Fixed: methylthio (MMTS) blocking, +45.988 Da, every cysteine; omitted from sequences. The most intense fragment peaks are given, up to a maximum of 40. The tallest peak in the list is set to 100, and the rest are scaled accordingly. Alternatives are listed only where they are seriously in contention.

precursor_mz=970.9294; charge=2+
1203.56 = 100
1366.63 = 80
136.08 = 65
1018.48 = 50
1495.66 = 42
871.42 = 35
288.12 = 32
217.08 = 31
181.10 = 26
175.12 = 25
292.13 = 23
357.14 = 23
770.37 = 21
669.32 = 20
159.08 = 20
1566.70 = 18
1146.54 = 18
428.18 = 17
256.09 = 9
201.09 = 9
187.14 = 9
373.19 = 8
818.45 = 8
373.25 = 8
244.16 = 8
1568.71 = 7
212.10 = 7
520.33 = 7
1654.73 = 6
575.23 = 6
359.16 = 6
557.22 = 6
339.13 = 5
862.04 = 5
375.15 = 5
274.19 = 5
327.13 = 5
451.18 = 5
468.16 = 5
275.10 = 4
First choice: TDASAEYGQFTTCFVVR
Estimated confidence: confident
Modified residues: only the fixed ones; Formula: C84H125N21O28S2; Theoretical neutral mass: 1939.8444 Da; Error: -0.1 ppm; Bonds covered: 15 of 16; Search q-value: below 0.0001; Organism: Saccharomyces cerevisiae; Order not fixed by the main ion series: T1-D2
Fragment matches: 175.12: y1, 274.19: y2, 373.25: y3, 520.33: y4, 669.32: y5, 770.37: y6, 871.42: y7, 1018.48: y8, 1146.54: y9, 1203.56: y10, 1366.63: y11, 1495.66: y12, 1566.70: y13, 217.08: b2, 288.12: b3, 375.15: b4, 575.23: b6, 357.14: b4-H2O, 428.18: b5-H2O, 557.22: b6-H2O, 159.08: internal AS, 201.09: internal AE, 451.18: internal SAEY, 136.08: imm. Y

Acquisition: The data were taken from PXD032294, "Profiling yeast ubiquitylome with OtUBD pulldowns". Sample origin: Saccharomyces cerevisiae. The study tests an affinity resin built from a high-affinity ubiquitin-binding domain (OtUBD) for enriching ubiquitylated proteins from budding yeast lysates. One experiment compares OtUBD resin with a control resin under native and denaturing lysis. A second compares OtUBD-enriched ubiquitylomes of wild-type yeast with E3 ligase deletion strains (bre1Δ, pib1Δ) by label-free quantitation. Sample conditions: material: whole cell lysate, affinity pulldown eluate; medium: YPD; time: mid-exponential phase. The protease here was trypsin. Acquisition instrument: Q Exactive.